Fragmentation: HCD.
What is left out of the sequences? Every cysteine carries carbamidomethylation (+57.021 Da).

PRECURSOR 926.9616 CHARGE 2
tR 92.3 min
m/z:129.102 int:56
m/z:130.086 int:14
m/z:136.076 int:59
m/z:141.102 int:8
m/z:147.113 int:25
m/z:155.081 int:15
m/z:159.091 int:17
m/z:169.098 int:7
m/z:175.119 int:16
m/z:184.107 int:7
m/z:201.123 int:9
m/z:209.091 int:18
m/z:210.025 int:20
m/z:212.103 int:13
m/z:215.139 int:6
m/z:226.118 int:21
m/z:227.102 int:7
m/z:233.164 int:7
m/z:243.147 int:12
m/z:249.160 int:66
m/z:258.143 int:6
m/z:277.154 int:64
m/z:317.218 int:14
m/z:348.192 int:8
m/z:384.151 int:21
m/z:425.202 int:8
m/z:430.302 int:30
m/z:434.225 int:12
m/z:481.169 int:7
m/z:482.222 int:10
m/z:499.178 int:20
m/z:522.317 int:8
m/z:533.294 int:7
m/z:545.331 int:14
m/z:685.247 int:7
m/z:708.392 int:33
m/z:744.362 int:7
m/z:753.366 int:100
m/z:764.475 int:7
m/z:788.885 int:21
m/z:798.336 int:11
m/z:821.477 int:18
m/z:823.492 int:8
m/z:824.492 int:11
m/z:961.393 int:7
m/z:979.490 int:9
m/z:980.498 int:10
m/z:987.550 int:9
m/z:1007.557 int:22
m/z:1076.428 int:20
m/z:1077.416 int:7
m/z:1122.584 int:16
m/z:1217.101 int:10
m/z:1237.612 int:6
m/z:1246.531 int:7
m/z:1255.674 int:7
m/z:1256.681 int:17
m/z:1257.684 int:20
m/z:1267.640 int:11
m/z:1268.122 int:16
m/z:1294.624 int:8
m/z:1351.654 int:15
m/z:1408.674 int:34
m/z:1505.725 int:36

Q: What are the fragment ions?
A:
y14++ 753.366
a2+ 249.160
b2+ 277.154
imm. Y 136.076
y1-H2O+ 129.102
y14+ 1505.725
y13+ 1408.674
y6+ 708.392
y4+ 430.302
y1+ 147.113
y8+ 1007.557
PGGGD internal 384.151
APG internal 226.118
y15++ 788.885
PGGGDD internal 499.178
y7+ 821.477
imm. W 159.091
y9+ 1122.584
y12+ 1351.654
PG internal 155.081
y3+ 317.218
y1-NH3+ 130.086
y5+ 545.331
PGG internal 212.103
AP-CO internal 141.102
b3+ 348.192
y11+ 1294.624
AP internal 169.098
y14-H2O++ 744.362
y10+ 1237.612

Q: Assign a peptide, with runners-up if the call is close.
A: {"YLAPGGGDDWIYDLGIK": 0.99}

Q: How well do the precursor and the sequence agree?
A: A theoretical m/z of 926.9594 puts the error at +2.3 ppm.

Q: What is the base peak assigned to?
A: It is y14++ at m/z 753.366: the last 14 residues (PGGGDDWIYDLGIK), charge 2+.

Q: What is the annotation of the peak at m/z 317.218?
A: Identity of m/z 317.218: y3+ - the last 3 residues (GIK), charge 1+.